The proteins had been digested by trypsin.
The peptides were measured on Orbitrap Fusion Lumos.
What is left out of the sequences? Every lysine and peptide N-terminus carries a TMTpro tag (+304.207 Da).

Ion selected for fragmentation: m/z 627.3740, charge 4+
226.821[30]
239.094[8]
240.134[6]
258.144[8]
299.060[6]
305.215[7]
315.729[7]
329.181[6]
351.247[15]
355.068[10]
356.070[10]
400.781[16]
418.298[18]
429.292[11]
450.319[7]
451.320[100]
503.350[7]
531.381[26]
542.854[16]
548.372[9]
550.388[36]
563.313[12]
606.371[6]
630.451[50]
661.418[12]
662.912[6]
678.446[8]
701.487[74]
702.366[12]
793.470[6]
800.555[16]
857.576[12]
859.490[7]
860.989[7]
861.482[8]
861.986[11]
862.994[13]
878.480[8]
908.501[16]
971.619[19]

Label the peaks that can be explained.
451.320 -> y1 | 550.388 -> y2 | 678.446 -> y3 | 793.470 -> y4 | 908.501 -> y5 | 418.298 -> b1 | 531.381 -> b2 | 630.451 -> b3 | 701.487 -> b4 | 800.555 -> b5 | 857.576 -> b6 | 971.619 -> b7 | 661.418 -> y3-NH3 | 240.134 -> internal ISG-H2O | 258.144 -> internal ISG | 329.181 -> internal SGIA | 305.215 -> tag ion

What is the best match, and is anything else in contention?
ILVAVGNISGIASVDDQVK (0.99)

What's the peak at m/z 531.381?
The ion b2 gives the peak at m/z 531.381; it corresponds to the first 2 residues (IL), charge 1+.

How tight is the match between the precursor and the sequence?
A theoretical m/z of 627.3739 puts the error at +0.2 ppm.

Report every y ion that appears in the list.
y1, y2, y3, y4 and y5.

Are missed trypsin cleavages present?
None.